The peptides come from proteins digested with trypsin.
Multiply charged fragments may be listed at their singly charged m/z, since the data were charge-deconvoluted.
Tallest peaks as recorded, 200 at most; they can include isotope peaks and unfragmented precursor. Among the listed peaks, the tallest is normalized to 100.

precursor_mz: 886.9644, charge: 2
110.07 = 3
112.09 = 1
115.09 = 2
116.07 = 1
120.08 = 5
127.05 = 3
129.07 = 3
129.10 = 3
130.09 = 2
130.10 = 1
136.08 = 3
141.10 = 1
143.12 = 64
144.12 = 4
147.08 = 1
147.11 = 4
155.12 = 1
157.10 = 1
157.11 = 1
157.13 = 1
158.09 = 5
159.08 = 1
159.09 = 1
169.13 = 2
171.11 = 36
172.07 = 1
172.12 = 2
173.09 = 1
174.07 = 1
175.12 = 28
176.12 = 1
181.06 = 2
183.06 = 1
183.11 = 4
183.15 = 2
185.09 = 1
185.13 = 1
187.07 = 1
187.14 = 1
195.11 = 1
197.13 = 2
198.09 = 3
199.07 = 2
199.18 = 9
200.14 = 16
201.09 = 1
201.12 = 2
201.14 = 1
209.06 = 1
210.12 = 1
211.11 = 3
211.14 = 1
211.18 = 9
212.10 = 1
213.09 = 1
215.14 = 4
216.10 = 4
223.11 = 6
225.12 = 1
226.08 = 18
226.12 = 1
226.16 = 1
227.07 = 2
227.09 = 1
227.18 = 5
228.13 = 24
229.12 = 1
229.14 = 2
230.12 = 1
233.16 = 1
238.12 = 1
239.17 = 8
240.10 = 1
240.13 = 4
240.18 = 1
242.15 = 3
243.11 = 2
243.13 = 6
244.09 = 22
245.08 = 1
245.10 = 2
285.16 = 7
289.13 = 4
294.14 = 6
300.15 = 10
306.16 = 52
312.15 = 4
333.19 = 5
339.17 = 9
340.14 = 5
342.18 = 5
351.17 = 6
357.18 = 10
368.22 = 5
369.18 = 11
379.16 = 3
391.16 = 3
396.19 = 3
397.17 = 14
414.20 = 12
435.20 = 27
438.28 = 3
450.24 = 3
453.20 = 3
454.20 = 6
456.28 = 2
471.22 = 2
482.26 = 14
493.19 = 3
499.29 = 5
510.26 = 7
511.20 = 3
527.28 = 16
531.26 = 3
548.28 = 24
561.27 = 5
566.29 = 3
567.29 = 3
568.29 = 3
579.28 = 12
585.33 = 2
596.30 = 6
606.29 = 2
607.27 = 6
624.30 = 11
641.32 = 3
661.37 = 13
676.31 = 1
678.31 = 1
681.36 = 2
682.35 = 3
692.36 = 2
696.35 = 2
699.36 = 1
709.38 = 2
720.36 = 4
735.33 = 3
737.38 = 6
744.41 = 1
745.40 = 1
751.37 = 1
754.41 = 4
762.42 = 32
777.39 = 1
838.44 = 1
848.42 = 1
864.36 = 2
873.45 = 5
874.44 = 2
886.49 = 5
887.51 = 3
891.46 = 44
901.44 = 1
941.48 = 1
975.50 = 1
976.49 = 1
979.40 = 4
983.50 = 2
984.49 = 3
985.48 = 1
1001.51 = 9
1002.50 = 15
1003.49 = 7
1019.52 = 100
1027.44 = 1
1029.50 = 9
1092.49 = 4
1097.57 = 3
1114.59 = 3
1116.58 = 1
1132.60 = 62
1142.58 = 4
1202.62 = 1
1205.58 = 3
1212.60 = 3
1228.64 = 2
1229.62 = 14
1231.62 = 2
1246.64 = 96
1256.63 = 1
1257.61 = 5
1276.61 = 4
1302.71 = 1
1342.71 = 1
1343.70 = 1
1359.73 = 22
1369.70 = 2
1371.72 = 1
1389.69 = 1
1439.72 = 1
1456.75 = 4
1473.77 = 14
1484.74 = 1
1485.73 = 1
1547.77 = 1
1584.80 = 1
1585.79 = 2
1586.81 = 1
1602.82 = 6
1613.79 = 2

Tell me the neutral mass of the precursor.
1771.914 Da = 2 × (m/z − 1.00728).

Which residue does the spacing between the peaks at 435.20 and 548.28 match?
Here the gap is 113.08, a match for leucine or isoleucine (L/I) with its residue mass of 113.08.

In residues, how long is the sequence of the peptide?
15 residues long.

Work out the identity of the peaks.
175.12 = y1 +R, 306.16 = y2 +M, 435.20 = y3 +E, 548.28 = y4 +L, 661.37 = y5 +L, 762.42 = y6 +T, 891.46 = y7 +E, 1019.52 = y8 +Q, 510.26 = y8²⁺, 1132.60 = y9 +I, 1246.64 = y10 +N, 1359.73 = y11 +L, 1473.77 = y12 +N, 737.38 = y12²⁺, 1602.82 = y13 +E, 171.11 = b2 +GI, 300.15 = b3 +E, 414.20 = b4 +N, 527.28 = b5 +L, 641.32 = b6 +N, 754.41 = b7 +I, 157.11 = y1-H2O, 158.09 = y1-NH3, 289.13 = y2-NH3, 531.26 = y4-NH3, 744.41 = y6-H2O, 745.40 = y6-NH3, 873.45 = y7-H2O, 1001.51 = y8-H2O, 1002.50 = y8-NH3, 1114.59 = y9-H2O, 1228.64 = y10-H2O, 1229.62 = y10-NH3, 1342.71 = y11-NH3, 1456.75 = y12-NH3, 1584.80 = y13-H2O, 1585.79 = y13-NH3, 396.19 = b4-H2O, 397.17 = b4-NH3, 624.30 = b6-NH3, 143.12 = a2, 499.29 = a5, 187.14 = int TL-CO, 197.13 = int TL-H2O, 199.18 = int LL-CO, 200.14 = int NL-CO, 215.14 = int TL, 216.10 = int EN-CO, 225.12 = int IE-H2O, 226.08 = int EN-H2O, 227.18 = int LL, 228.13 = int NL, 242.15 = int IQ, 243.13 = int IE, 244.09 = int EN, 339.17 = int IEN-H2O, 342.18 = int NLN, 357.18 = int IEN, 471.22 = int ENLN, 112.09 = Imm-R-NH3, 144.12 = a2 13C, 172.12 = b2 13C, 176.12 = y1 13C, 201.14 = int NL-CO 13C, 229.14 = int NL 13C, 245.10 = int EN 13C

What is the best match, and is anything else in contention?
1. GIENLNIQETLLEMR 99%

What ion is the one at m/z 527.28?
Ion: b5. m/z: 527.28. Corresponds to the first 5 residues (GIENL), charge 1+.

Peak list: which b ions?
b2, b3, b4, b5, b6 and b7.

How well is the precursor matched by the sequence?
Error +0.2 ppm vs. calculated m/z 886.9642.

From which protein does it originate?
protein-tyrosine-phosphatase (LOC118263451, A0A9R0EFY4, Spodoptera frugiperda), residues 251 to 265; number of other genes with the same peptide: 1.